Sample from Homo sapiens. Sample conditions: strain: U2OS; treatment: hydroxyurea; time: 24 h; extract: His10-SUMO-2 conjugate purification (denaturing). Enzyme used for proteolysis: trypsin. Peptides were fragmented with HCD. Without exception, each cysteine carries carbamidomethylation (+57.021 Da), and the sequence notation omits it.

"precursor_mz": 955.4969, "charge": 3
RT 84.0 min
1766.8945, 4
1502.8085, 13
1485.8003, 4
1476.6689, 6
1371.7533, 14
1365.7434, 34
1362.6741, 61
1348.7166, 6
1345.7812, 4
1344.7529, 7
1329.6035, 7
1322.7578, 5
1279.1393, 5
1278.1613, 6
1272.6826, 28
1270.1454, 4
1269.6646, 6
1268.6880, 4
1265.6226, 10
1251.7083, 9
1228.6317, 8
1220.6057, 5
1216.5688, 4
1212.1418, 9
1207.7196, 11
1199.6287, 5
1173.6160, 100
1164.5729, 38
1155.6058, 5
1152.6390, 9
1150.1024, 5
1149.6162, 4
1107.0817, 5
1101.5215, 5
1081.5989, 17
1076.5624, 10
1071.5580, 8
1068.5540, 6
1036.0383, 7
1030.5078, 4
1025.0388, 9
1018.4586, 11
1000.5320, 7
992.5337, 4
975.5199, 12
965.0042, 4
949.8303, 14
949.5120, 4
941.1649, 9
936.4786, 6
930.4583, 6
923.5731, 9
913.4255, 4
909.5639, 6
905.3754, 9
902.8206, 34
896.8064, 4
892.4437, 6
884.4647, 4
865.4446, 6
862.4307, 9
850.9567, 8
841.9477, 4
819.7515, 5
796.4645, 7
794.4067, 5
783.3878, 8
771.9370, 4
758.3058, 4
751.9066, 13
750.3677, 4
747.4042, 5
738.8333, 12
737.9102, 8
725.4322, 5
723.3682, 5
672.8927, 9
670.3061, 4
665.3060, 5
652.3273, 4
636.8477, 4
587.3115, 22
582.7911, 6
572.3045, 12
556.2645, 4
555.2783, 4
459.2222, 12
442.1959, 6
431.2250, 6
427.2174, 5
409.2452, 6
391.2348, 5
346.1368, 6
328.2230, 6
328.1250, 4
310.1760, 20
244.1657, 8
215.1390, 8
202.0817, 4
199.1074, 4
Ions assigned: 310.1760 = y2; 409.2452 = y3; 652.3273 = y5; 723.3682 = y6; 794.4067 = y7; 865.4446 = y8; 936.4786 = y9; 1164.5729 = y11; 582.7911 = y11 2+; 1265.6226 = y12; 1362.6741 = y13; 750.3677 = y14 2+; 892.4437 = y17 2+; 902.8206 = y26 3+; 725.4322 = b6; 796.4645 = b7; 909.5639 = b8; 1081.5989 = b10; 1152.6390 = b11; 1251.7083 = b12; 1365.7434 = b13; 1502.8085 = b14; 751.9066 = b14 2+; 850.9567 = b16 2+; 965.0042 = b18 2+; 1000.5320 = b19 2+; 1036.0383 = b20 2+; 1071.5580 = b21 2+; 1107.0817 = b22 2+; 1228.6317 = b24 2+; 1278.1613 = b25 2+; 391.2348 = y3-H2O; 1348.7166 = b13-NH3; 1485.8003 = b14-NH3; 841.9477 = b16-H2O 2+; 949.8303 = precursor-NH3 3+; 199.1074 = int(PT)
ID: (carb)-DLRLAIALGDAVNHPTPMAAAANEVYK 99%
Mods: carbamylation on the N-terminus
Theoretical neutral mass: 2863.4651 Da
Precursor error: +1.3 ppm
Share of listed intensity explained: 44%
Cleavages seen: 18 of 26
Source protein: Cytokine-like nuclear factor N-PAC (GLYR1, Q49A26)
Residues: 506-532
Precursor neutral mass: 2863.469 Da
Residues whose order the peaks leave open: L2-I6, G9-D10, P17-M18, N23-E24, Y26-K27